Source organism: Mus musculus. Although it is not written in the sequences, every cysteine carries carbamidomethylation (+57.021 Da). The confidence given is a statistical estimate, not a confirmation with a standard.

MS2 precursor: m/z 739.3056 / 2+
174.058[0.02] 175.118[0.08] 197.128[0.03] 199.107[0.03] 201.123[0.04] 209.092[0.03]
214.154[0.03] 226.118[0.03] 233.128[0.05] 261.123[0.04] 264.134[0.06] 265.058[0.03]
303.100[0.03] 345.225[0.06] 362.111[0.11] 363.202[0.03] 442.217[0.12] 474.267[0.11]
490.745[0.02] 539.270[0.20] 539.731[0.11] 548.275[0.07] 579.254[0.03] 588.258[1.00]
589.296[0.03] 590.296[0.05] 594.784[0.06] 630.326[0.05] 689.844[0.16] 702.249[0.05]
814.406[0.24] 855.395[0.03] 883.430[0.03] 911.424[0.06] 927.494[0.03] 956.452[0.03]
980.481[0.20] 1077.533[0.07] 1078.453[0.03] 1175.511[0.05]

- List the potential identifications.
  (+42.01)-MEPPS(+79.97)PQDEGLR
Match probability: 99%

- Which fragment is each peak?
  b1	174.058
y1	175.118
internal PQ	226.118
internal PS(+79.97)	265.058
b2	303.100
y3	345.225
internal PPS(+79.97)	362.111
y8-H3PO4++	442.217
y4	474.267
y9-H3PO4++	490.745
y10-H3PO4++	539.270
y9++	539.731
y10-H2O++	579.254
y10++	588.258
y5	589.296
internal PPS(+79.97)PQD	702.249
y7	814.406
y8-H3PO4	883.430
y9-H3PO4	980.481
y10-H3PO4	1077.533
y9	1078.453
y10	1175.511